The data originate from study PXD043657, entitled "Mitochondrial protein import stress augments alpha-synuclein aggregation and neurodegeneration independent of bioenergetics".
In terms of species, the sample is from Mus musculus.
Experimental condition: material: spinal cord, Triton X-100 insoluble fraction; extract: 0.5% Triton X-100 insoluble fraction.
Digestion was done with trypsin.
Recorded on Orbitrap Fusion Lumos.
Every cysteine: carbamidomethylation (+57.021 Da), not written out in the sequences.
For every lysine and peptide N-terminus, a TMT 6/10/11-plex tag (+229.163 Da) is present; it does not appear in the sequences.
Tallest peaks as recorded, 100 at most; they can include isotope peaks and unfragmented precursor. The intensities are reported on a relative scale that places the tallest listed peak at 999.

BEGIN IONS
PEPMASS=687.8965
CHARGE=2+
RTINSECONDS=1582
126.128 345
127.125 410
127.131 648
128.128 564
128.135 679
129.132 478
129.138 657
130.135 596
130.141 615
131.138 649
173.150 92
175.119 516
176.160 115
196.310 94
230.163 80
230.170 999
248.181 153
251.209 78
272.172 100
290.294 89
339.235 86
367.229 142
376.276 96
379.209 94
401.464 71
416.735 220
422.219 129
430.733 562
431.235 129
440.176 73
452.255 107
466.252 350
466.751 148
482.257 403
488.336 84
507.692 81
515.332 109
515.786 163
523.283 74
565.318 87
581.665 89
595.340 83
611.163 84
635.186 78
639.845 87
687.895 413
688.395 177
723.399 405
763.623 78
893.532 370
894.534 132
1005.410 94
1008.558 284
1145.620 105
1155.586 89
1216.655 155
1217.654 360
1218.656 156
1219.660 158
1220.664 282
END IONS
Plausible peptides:
1. HDLQHAVVAR - secure
Mods: only the fixed ones
Chemical formula: C57[13C]4H100N19[15N]O16
Calculated mass: 1373.7731 Da
Precursor error: +3.9 ppm
Explained intensity: 77%
Backbone bonds with an ion: 9 of 9
Source protein: Contactin-associated protein-like 2 (Cntnap2, Q9CPW0)
Protein positions: 148-157
Taxon: Mus musculus
Measured neutral mass: 1373.778 Da
Stretches of unproven order: none
Assigned peaks: y1 at 175.12; y5 at 515.33; y8 at 893.53; y9 at 1008.56; b1 at 367.23; b2 at 482.26; b3 at 595.34; b4 at 723.40; b5++ at 430.73; b6++ at 466.25; b7++ at 515.79; b8++ at 565.32; b5-NH3++ at 422.22; a1 at 339.24; prec++ at 687.90; internal-LQH at 379.21; intact tag at 230.17; tag reporter at 126.13; tag reporter at 127.13; tag reporter at 127.13; tag reporter at 128.13; tag reporter at 128.14; tag reporter at 129.13; tag reporter at 129.14; tag reporter at 130.14; tag reporter at 130.14; tag reporter at 131.14; b5++ M+1 at 431.24; b6++ M+1 at 466.75; prec++ M+1 at 688.40; y8 M+1 at 894.53